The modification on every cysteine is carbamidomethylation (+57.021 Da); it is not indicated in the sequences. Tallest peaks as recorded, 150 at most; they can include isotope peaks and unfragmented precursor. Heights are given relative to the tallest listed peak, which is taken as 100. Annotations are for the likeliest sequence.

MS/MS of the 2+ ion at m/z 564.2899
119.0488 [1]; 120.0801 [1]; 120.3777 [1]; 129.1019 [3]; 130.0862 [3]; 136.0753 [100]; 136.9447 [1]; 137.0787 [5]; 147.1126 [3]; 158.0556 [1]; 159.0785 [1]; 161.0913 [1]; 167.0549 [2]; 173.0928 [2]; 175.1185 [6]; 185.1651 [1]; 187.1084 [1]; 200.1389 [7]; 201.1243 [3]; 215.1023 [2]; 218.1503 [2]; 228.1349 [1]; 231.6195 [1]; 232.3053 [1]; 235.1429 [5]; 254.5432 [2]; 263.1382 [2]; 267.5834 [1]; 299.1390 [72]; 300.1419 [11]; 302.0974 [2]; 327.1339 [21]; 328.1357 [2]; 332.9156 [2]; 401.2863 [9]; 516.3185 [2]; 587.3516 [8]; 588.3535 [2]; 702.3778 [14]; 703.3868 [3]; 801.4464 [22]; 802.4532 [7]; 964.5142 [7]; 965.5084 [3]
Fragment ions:
175.12  y1 +R
401.29  y3 +LL
516.32  y4 +D
587.35  y5 +A
702.38  y6 +D
801.45  y7 +V
964.51  y8 +Y
327.13  b2 +YY
299.14  a2
187.11  int(VD-28)
215.10  int(VD)
235.14  int(YV-28)
263.14  int(YV)
302.10  int(DAD)
136.08  imm(Y)
137.08  imm(Y) 13C
300.14  a2 13C
328.14  b2 13C
588.35  y5 13C
703.39  y6 13C
802.45  y7 13C
Match: YYVDADLLR (confidence 99%)
Modifications: none | Formula: C52H78N12O16 | Error: -0.6 ppm | Matched intensity: 87% | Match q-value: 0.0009

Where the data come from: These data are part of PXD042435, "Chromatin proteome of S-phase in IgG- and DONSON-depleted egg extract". This sample is of Xenopus laevis origin. Experimental condition: material: egg extract replicating chromatin; fraction: band 08. Proteolysis was carried out with trypsin. Source instrument: Orbitrap Fusion Lumos.